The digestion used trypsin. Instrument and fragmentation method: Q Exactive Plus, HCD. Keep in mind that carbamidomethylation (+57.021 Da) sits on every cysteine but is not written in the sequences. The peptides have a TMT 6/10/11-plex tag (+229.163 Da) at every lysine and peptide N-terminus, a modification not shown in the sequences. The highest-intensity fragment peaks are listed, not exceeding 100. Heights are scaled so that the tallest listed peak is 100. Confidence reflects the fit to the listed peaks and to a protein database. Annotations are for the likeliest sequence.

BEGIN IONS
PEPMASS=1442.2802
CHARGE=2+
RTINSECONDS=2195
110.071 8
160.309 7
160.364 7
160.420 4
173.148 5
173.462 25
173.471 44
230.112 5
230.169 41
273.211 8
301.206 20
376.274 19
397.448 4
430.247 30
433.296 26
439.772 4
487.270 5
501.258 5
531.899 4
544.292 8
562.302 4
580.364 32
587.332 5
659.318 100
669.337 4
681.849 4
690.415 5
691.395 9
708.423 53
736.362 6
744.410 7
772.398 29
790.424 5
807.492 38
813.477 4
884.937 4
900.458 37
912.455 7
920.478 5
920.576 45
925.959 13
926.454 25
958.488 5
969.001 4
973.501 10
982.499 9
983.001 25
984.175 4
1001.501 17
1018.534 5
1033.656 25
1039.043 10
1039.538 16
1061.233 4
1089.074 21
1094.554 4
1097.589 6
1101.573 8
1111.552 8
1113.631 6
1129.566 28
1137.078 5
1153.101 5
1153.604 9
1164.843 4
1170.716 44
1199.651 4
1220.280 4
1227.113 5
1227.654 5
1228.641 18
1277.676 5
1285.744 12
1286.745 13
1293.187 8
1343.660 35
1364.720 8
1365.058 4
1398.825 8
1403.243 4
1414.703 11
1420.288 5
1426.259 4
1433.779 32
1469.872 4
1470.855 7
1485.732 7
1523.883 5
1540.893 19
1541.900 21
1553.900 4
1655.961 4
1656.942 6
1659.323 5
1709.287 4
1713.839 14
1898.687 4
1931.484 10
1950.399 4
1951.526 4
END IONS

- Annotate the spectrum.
  376.274,y1 +K
433.296,y2 +G
580.364,y3 +F
708.423,y4 +Q
807.492,y5 +V
920.576,y6 +L
1033.656,y7 +L
1170.716,y8 +H
1285.744,y9 +D
1398.825,y10 +L
1469.872,y11 +A
1540.893,y12 +A
1227.654,y21^2
301.206,b1 +A
430.247,b2 +E
487.270,b3 +G
544.292,b4 +G
659.318,b5 +D
772.398,b6 +I
900.458,b7 +Q
1001.501,b8 +T
1129.566,b9 +Q
1228.641,b10 +V
1343.660,b11 +D
1414.703,b12 +A
1485.732,b13 +A
1713.839,b15 +LD
925.959,b16^2 +H
982.499,b17^2 +L
1039.043,b18^2 +L
690.415,y4-H2O
691.395,y4-NH3
1523.883,y12-NH3
1111.552,b9-H2O
973.501,b17-H2O^2
273.211,a1
744.410,a6
1101.573,a9
1433.779,parent-NH3^2
230.112,QT internal
110.071,imm(H)
230.169,whole tag
926.454,b16^2 iso1
1039.538,b18^2 iso1
1286.745,y9 iso1
1541.900,y12 iso1

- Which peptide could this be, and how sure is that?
  #1 AEGGDIQTQVDAALDHLLVQFGK - confident, 99%

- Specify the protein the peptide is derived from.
  Transaldolase (CTHT_0013420, G0S1F6, Chaetomium thermophilum), residues 62 to 84.

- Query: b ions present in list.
  b1, b2, b3, b4, b5, b6, b7, b8, b9, b10, b11, b12, b13, b15, b16, b17 and b18.